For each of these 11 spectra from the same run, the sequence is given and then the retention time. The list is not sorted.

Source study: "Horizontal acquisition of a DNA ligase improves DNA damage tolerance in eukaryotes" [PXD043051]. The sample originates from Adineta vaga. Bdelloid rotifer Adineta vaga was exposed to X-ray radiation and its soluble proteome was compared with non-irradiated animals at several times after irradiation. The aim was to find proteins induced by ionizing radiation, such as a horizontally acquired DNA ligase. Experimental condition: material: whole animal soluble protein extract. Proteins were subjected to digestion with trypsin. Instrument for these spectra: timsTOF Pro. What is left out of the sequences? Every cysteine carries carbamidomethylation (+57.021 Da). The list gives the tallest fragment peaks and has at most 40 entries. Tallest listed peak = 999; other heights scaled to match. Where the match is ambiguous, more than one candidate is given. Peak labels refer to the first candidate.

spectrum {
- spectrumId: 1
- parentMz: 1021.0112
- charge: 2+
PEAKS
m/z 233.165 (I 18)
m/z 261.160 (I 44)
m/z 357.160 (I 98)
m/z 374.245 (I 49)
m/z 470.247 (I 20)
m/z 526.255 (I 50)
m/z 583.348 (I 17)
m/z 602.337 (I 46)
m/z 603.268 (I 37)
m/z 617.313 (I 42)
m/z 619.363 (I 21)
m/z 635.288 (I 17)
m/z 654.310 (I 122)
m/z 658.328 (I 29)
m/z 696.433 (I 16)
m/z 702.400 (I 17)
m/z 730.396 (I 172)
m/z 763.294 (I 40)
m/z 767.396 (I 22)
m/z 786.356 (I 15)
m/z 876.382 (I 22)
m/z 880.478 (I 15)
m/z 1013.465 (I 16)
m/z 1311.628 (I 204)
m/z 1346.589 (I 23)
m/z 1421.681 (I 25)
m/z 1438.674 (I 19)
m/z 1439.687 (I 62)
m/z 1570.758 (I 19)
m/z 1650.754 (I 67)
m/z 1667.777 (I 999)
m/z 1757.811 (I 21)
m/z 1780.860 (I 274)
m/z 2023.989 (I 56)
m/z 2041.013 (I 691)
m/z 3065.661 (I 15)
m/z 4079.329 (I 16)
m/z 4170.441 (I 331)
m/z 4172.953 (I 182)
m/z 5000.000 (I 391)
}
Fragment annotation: 526.255 y(4), 654.310 y(5), 767.396 y(6), 880.478 y(7), 1311.628 y(11), 1439.687 y(12), 1667.777 y(14), 1780.860 y(15), 261.160 b(2), 374.245 b(3), 602.337 b(5), 730.396 b(6), 1421.681 y(12)-18, 1650.754 y(14)-17, 233.165 a(2), 702.400 a(6), 2041.013 precursor, 357.160 int PMQ, 470.247 int LPMQ, 658.328 int PSCSLI
Suggested sequence: FLLPMQPSCSLIQYDTK - confident
Recorded at 80.9 min

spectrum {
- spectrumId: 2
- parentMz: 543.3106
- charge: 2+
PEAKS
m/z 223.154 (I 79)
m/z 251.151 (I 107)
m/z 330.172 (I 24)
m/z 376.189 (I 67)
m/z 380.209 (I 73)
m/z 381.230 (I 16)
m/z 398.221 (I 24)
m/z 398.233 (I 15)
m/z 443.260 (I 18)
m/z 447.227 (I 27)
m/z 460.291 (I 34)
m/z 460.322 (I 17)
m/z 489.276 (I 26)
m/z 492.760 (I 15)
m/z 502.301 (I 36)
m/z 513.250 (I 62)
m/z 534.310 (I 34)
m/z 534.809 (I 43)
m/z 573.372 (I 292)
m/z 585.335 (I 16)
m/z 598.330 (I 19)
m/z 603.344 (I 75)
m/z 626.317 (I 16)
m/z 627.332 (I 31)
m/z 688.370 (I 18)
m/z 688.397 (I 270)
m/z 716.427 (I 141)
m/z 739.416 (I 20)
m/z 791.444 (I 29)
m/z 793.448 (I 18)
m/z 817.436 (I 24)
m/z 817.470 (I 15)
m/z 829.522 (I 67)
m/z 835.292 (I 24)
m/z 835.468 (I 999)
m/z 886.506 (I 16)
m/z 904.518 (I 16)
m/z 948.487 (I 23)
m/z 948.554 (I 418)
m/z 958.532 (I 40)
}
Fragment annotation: 460.291 y(4), 573.372 y(5), 688.397 y(6), 835.468 y(7), 948.554 y(8), 251.151 b(2), 398.221 b(3), 513.250 b(4), 739.416 b(6), 330.172 y(3)-17, 443.260 y(4)-17, 817.470 y(7)-18, 380.209 b(3)-18, 223.154 a(2), 534.310 precursor-18^2, 376.189 int LFD, 489.276 int LFDI, 534.809 precursor-18^2 isotope
Suggested sequence: HLFDIIATR - confident
Recorded at 53.1 min

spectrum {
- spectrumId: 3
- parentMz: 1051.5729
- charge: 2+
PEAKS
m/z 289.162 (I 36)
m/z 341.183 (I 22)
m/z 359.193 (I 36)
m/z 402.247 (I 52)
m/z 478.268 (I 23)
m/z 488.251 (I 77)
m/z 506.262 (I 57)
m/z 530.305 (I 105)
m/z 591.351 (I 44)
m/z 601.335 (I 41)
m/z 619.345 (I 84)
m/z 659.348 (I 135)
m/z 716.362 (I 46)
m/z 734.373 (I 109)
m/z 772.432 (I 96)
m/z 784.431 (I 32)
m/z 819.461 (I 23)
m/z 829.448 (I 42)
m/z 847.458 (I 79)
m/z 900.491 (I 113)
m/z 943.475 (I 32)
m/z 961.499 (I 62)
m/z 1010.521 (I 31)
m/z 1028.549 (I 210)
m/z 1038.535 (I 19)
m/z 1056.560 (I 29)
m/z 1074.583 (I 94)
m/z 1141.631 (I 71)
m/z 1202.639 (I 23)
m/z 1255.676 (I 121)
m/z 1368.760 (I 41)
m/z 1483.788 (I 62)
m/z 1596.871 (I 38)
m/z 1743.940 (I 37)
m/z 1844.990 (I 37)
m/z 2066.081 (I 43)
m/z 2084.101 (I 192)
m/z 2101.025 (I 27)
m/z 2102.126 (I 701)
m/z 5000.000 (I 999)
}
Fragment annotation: 289.162 y(2), 402.247 y(3), 530.305 y(4), 659.348 y(5), 772.432 y(6), 900.491 y(7), 1028.549 y(8), 1141.631 y(9), 1255.676 y(10), 1368.760 y(11), 1483.788 y(12), 1596.871 y(13), 1743.940 y(14), 1844.990 y(15), 359.193 b(4), 506.262 b(5), 619.345 b(6), 734.373 b(7), 847.458 b(8), 961.499 b(9), 1074.583 b(10), 1202.639 b(11), 341.183 b(4)-18, 488.251 b(5)-18, 601.335 b(6)-18, 716.362 b(7)-18, 829.448 b(8)-18, 478.268 a(5), 591.351 a(6), 819.461 a(8), 2102.126 precursor
Suggested sequence: SGLTFLDLNIQQLEQLNR - confident
Recorded at 94.3 min

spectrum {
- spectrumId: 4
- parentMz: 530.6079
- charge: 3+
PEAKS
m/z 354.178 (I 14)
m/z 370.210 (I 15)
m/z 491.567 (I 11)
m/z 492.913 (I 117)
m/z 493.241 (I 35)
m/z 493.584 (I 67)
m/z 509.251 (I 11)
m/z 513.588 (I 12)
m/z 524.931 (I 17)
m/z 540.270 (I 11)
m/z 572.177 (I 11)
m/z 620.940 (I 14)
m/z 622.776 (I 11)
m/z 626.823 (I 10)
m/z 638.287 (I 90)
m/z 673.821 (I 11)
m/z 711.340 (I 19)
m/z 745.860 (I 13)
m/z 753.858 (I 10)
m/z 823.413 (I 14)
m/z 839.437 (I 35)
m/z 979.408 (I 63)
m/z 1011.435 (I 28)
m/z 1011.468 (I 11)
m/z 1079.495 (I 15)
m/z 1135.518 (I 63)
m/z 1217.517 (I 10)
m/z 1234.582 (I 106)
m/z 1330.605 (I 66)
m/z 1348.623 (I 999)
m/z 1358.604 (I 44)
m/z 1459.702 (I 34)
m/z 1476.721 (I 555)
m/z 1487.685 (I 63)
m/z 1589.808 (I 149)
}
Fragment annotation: 509.251 y(4), 638.287 y(5), 979.408 y(8), 1135.518 y(9), 1234.582 y(10), 1348.623 y(11), 1476.721 y(12), 492.913 y(12)^3, 626.823 b(11)^2, 1330.605 y(11)-18, 1459.702 y(12)-17, 524.931 precursor-17^3, 1589.808 precursor
Suggested sequence: IKNVRPEDEGNYR - confident
Recorded at 11.0 min

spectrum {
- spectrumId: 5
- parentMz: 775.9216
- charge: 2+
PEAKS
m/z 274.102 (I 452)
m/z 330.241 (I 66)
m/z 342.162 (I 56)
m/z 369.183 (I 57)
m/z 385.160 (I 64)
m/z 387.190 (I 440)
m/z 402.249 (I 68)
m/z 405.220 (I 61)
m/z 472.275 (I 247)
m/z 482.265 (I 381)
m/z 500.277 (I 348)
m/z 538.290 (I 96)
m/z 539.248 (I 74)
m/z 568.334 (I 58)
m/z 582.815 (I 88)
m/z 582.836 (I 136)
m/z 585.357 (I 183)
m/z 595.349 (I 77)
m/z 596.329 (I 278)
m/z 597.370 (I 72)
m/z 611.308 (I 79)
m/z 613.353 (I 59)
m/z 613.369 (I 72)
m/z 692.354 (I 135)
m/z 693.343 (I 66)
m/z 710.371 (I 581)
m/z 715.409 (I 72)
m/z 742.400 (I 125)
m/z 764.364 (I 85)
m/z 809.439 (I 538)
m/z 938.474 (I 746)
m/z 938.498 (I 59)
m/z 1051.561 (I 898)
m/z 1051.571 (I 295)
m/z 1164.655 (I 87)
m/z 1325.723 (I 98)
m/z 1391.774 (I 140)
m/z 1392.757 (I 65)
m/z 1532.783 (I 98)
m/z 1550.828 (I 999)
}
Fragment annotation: 402.249 y(3), 596.329 y(5), 710.371 y(6), 809.439 y(7), 405.220 y(7)^2, 938.474 y(8), 1051.561 y(9), 1164.655 y(10), 582.836 y(10)^2, 1392.757 y(12), 274.102 b(3), 387.190 b(4), 500.277 b(5), 613.353 b(6), 742.400 b(7), 693.343 y(6)-17, 369.183 b(4)-18, 482.265 b(5)-18, 595.349 b(6)-18, 472.275 a(5), 1550.828 precursor
Suggested sequence: TGDLILEVNGHNLR - confident
Recorded at 46.8 min

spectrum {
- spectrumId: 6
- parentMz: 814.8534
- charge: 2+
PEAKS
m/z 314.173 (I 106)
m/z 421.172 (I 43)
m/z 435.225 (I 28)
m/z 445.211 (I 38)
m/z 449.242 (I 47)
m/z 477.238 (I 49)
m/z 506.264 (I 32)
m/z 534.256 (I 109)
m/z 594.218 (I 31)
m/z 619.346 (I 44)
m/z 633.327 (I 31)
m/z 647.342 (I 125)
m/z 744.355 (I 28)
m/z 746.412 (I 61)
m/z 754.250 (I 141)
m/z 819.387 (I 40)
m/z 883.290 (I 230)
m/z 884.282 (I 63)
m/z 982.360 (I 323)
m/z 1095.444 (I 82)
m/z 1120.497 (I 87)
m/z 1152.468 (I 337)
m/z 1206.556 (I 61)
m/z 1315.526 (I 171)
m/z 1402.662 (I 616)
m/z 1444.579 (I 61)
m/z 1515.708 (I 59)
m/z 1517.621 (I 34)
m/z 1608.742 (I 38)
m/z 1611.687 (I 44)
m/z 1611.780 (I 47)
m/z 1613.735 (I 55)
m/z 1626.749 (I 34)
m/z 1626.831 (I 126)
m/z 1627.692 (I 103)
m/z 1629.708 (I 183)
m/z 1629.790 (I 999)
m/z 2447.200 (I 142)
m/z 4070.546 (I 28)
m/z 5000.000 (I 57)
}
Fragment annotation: 594.218 y(5), 754.250 y(6), 883.290 y(7), 982.360 y(8), 1095.444 y(9), 1152.468 y(10), 1315.526 y(11), 1444.579 y(12), 314.173 b(3), 477.238 b(4), 534.256 b(5), 647.342 b(6), 746.412 b(7), 449.242 a(4), 506.264 a(5), 619.346 a(6), 421.172 int AEYG
Suggested sequence: IAEYGIVECCGDDK - confident
Recorded at 40.2 min

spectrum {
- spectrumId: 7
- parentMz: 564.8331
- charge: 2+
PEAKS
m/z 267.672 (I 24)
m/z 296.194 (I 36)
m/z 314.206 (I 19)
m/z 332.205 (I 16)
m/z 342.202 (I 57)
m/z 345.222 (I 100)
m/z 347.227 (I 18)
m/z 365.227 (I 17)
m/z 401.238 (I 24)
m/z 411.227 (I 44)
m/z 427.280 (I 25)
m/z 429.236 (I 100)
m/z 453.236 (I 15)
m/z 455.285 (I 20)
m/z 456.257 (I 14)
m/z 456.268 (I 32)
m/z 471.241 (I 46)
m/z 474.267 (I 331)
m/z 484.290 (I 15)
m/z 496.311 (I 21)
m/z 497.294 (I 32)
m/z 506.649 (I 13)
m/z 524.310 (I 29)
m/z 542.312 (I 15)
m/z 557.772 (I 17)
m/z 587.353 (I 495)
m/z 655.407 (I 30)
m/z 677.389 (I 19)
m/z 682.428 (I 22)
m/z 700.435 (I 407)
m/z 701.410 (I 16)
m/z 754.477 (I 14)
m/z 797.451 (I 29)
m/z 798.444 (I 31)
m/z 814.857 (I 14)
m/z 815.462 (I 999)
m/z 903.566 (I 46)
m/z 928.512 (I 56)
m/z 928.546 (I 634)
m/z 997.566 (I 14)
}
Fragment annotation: 345.222 y(3), 474.267 y(4), 587.353 y(5), 700.435 y(6), 815.462 y(7), 928.546 y(8), 314.206 b(3), 429.236 b(4), 542.312 b(5), 655.407 b(6), 456.257 y(4)-18, 682.428 y(6)-18, 342.202 y(6)-17^2, 797.451 y(7)-18, 798.444 y(7)-17, 456.268 y(8)-17^2, 296.194 b(3)-18, 411.227 b(4)-18, 524.310 b(5)-18, 401.238 a(4), 455.285 int LLDL, 471.241 int DLIE
Suggested sequence: SLLDLIEVAR - confident
Recorded at 85.2 min

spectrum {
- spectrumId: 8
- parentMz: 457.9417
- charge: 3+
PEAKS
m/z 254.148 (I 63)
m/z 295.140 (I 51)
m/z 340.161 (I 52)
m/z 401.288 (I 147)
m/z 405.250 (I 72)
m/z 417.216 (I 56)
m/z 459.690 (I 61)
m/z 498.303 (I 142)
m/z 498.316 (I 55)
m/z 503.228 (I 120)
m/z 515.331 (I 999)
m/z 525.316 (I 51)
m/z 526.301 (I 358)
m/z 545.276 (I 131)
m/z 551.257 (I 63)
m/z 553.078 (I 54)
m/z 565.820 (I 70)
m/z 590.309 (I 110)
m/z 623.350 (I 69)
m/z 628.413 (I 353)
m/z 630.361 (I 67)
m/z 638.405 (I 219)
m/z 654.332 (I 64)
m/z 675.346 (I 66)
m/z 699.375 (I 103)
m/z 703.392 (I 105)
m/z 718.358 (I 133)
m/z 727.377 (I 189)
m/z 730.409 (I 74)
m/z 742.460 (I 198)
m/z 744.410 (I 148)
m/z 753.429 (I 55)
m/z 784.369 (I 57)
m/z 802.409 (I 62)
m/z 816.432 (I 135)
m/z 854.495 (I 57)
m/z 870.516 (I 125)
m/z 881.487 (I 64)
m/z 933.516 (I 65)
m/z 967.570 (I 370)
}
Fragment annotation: 401.288 y(3), 515.331 y(4), 628.413 y(5), 742.460 y(6), 870.516 y(7), 967.570 y(8), 565.820 y(9)^2, 405.250 b(3), 630.361 b(5), 744.410 b(6), 498.303 y(4)-17, 727.377 b(6)-17, 340.161 int PQN, 503.228 int YPQN
Suggested sequence: IKYPQNINLLR - confident
Recorded at 44.0 min

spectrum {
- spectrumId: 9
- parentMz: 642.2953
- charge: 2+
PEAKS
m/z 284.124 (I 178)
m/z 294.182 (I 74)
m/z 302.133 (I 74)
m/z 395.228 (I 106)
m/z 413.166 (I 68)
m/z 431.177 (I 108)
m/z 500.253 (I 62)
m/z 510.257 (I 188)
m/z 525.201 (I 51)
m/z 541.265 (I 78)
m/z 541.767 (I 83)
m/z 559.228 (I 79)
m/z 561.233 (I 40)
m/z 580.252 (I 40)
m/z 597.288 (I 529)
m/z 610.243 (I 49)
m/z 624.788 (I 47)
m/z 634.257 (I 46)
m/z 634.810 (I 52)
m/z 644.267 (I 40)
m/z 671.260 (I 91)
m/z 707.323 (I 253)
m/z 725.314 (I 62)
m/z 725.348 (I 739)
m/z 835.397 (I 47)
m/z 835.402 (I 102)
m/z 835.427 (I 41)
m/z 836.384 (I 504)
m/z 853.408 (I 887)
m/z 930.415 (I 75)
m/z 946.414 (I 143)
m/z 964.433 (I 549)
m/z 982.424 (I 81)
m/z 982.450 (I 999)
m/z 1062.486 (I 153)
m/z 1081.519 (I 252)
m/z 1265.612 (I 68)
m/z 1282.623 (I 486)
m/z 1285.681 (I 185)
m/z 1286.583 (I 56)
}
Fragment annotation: 294.182 y(2), 395.228 y(3), 510.257 y(4), 597.288 y(5), 725.348 y(6), 853.408 y(7), 982.450 y(8), 1081.519 y(9), 541.265 y(9)^2, 302.133 b(3), 431.177 b(4), 835.397 y(7)-18, 836.384 y(7)-17, 964.433 y(8)-18, 284.124 b(3)-18, 413.166 b(4)-18, 541.767 y(9)^2 isotope
Suggested sequence: DSVEQQSDTFK - confident
Recorded at 22.0 min

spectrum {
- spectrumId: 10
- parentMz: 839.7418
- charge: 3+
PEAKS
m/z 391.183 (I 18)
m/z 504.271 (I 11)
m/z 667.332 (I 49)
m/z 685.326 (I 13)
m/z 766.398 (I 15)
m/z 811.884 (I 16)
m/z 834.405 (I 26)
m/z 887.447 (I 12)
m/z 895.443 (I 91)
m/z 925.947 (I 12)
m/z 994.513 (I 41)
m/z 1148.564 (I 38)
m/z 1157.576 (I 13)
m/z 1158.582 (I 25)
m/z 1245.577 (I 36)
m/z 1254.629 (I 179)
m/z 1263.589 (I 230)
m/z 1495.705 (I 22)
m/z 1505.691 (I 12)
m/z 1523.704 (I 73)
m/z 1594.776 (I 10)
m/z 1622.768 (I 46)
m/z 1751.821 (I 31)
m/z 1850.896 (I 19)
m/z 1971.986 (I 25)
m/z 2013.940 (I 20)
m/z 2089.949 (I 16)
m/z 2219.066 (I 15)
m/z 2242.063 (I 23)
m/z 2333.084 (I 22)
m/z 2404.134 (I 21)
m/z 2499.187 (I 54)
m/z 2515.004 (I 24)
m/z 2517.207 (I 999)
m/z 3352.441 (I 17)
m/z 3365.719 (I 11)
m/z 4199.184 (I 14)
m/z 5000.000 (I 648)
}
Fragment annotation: 391.183 y(3), 504.271 y(4), 667.332 y(5), 766.398 y(6), 895.443 y(7), 994.513 y(8), 1157.576 y(9), 1254.629 y(10), 685.326 y(11)^2, 2089.949 y(17), 2333.084 y(19), 2404.134 y(20), 887.447 b(8), 1148.564 b(10), 1263.589 b(11), 1523.704 b(13), 1622.768 b(14), 811.884 b(14)^2, 1751.821 b(15), 1850.896 b(16), 925.947 b(16)^2, 2013.940 b(17), 2242.063 b(19), 1245.577 b(11)-18, 1505.691 b(13)-18, 1495.705 a(13), 1594.776 a(14), 2517.207 precursor
Suggested sequence: LADKDKTDFNDPYVEVYIDEK - confident
Recorded at 59.2 min

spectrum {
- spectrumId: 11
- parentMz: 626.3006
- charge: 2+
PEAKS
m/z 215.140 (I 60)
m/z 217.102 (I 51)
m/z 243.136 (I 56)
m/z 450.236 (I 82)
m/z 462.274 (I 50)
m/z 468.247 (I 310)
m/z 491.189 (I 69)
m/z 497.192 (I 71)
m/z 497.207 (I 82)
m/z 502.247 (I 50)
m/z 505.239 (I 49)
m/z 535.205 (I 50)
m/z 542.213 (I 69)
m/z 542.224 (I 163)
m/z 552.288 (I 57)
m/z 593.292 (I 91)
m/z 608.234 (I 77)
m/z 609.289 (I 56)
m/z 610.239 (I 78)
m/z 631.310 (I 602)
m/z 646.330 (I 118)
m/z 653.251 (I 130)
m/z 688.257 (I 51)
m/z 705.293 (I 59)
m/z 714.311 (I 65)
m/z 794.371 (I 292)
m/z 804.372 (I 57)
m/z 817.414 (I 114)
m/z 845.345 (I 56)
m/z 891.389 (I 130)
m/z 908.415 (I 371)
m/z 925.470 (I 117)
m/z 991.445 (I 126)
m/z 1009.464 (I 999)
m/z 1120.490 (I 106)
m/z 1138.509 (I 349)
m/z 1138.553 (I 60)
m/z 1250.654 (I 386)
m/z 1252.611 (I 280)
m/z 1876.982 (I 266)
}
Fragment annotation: 468.247 y(4), 631.310 y(5), 794.371 y(6), 908.415 y(7), 1009.464 y(8), 505.239 y(8)^2, 1138.509 y(9), 243.136 b(2), 450.236 y(4)-18, 891.389 y(7)-17, 991.445 y(8)-18, 1120.490 y(9)-18, 215.140 a(2), 542.224 int TNYY
Suggested sequence: LETNYYYSAK - confident
Recorded at 30.3 min